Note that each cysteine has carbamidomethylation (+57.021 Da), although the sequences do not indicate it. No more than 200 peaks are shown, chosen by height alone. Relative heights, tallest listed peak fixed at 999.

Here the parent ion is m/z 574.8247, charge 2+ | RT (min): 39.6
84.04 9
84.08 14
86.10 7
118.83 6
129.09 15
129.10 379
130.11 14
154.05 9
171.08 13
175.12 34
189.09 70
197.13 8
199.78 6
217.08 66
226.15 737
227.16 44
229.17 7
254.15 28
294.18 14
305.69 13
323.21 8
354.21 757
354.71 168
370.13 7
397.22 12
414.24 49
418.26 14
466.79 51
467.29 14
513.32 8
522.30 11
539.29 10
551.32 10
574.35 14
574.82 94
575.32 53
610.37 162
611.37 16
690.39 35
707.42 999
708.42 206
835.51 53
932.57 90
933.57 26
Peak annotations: 175.12 -> y1 | 414.24 -> y4 | 513.32 -> y5 | 610.37 -> y6 | 305.69 -> y6++ | 707.42 -> y7 | 354.21 -> y7++ | 835.51 -> y8 | 418.26 -> y8++ | 932.57 -> y9 | 466.79 -> y9++ | 217.08 -> b2 | 539.29 -> b5 | 397.22 -> y4-NH3 | 690.39 -> y7-NH3 | 522.30 -> y10-H2O++ | 189.09 -> a2 | 574.82 -> p++ | 197.13 -> int PV | 226.15 -> int PK | 294.18 -> int PPV | 323.21 -> int PKP | 84.04 -> Imm-E-H2O | 84.08 -> Imm-K-NH3 | 227.16 -> int PK isotope | 354.71 -> y7++ isotope | 467.29 -> y9++ isotope | 611.37 -> y6 isotope | 708.42 -> y7 isotope | 933.57 -> y9 isotope
Sequences that fit:
1. SEPKPPVPAAR - 0.99
Elemental formula: C51H85N15O15; Calculated mass: 1147.6350 Da; Share of listed intensity explained: 87%; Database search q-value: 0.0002; Organism: Mus musculus; Neutral mass: 1147.635 Da; Residues the ladder does not order: S1-E2, P8-A10

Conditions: organism=Mus musculus. Anti-Anks3 immunoprecipitation with Protein G magnetic beads; SDS-PAGE, 75 kDa band excised, in-gel reduction, alkylation and trypsin digestion; nanoACQUITY C18 nanoLC, Orbitrap HCD MS/MS, label-free quantitation, triplicate injections. The sample: strain: Pkd1 flox/flox; Pax8rtTA; TetOCre; material: primary kidney cell culture; extract: anti-Anks3 immunoprecipitate, 75 kDa gel band. The protein sample was treated with trypsin for digestion. Tandem mass spectra were obtained on Q Exactive Plus.